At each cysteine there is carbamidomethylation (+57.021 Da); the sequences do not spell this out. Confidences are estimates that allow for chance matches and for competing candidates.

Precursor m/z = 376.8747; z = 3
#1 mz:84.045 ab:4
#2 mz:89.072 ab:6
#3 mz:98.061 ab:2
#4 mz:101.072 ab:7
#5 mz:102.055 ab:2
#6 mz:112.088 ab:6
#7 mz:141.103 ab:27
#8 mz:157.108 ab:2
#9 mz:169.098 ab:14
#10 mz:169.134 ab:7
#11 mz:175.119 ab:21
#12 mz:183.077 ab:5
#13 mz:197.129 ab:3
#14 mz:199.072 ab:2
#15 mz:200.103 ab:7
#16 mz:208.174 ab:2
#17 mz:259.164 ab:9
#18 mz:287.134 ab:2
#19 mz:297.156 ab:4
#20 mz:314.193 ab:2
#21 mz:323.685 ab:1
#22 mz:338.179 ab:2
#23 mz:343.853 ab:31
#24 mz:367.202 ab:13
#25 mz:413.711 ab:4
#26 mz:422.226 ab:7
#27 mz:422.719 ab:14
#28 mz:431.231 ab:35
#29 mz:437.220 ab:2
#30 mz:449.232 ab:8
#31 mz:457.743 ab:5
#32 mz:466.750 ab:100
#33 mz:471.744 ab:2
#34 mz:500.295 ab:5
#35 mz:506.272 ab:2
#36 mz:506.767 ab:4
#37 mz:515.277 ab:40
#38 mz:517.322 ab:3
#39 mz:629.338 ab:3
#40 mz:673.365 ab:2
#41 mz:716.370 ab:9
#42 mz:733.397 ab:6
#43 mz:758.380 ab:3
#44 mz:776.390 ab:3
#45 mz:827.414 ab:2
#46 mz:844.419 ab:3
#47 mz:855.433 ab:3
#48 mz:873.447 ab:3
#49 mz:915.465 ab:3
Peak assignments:
175.12 y1
517.32 y4
259.16 y4 2+
323.69 y5 2+
733.40 y6
367.20 y6 2+
431.23 y7 2+
466.75 y8 2+
515.28 y9 2+
343.85 y9 3+
197.13 b2
157.11 y1-H2O
314.19 y2-NH3
500.30 y4-NH3
629.34 y5-NH3
716.37 y6-NH3
422.23 y7-H2O 2+
422.72 y7-NH3 2+
915.47 y8-NH3
457.74 y8-H2O 2+
506.27 y9-H2O 2+
506.77 y9-NH3 2+
169.13 a2
141.10 PA-CO internal
169.10 PA internal
200.10 AQ internal
287.13 AQS internal
297.16 PAQ internal
84.05 E-H2O immonium
101.07 Q immonium
102.06 E immonium
112.09 R-NH3 immonium
Proposed peptide: VPAQSESVRR
Estimated probability: 0.99
Modifications: none; Share of listed intensity explained: 89%; Source protein: Vasodilator-stimulated phosphoprotein (VASP, P50552); Species: Homo sapiens; Neutral mass: 1127.602 Da

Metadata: The origin of the sample is Homo sapiens. Sample details: strain: HEK293; material: immunoprecipitated Myc-VASP gel band; genotype: overexpression of Myc-tagged human VASP; treatment: MG-132; dose: 10 µM; time: 1 h; extract: Myc immunoprecipitation. Protease: trypsin. Fragmentation by HCD; spectra measured on Q Exactive HF.